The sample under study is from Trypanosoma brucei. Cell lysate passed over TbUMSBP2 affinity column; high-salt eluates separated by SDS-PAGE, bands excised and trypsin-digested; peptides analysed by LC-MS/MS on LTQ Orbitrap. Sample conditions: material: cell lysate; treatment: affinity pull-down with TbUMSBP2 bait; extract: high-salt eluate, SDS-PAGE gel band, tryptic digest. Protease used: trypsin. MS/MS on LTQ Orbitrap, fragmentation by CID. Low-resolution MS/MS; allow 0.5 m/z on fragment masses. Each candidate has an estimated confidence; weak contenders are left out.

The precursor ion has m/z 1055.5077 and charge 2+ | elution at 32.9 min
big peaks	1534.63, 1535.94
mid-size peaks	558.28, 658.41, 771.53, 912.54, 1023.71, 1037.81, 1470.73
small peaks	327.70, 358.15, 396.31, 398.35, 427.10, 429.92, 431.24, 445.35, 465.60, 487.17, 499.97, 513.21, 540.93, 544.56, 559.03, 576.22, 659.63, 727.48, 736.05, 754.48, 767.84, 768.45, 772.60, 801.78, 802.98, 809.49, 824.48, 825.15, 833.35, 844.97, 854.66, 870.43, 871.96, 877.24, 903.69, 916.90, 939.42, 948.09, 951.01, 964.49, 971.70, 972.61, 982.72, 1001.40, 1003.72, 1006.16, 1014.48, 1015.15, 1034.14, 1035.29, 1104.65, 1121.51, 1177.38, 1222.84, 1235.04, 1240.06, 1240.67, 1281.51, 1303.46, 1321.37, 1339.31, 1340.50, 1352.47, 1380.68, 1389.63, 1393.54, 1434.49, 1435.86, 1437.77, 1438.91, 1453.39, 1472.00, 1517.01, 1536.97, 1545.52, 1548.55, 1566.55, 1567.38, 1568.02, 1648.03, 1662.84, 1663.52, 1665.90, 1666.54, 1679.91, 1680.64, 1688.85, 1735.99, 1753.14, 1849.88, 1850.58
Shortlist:
1) SGAAASMPGM(+15.99)M(+15.99)DTVLNLGLNK: confident
Molecular formula: C86H148N24O31S3 | Precursor mass error: +4.9 ppm | Matched intensity: 45% | Backbone bonds with an ion: 13 of 20 | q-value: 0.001 | Residues whose order the peaks leave open: S1-A3, G9-D12, G18-L19, N20-K21
Marked peaks: 1534.63 y14 | 558.28 b7-H2O | 771.53 y7 | 912.54 y17++ | 658.41 y6 | 767.84 y14++ | 1665.90 y15 | 576.22 b7 | 1679.91 b17 | 948.09 y18++ | 544.56 y5 | 1434.49 b15-H2O | 358.15 b5 | 870.43 y8 | 1438.91 y13 isotope | 431.24 y4 | 1437.77 y13 | 971.70 y9 | 754.48 y7-NH3 | 1240.67 b13 | 1566.55 b16 | 772.60 y7 isotope | 1662.84 b17-NH3 | 1849.88 b19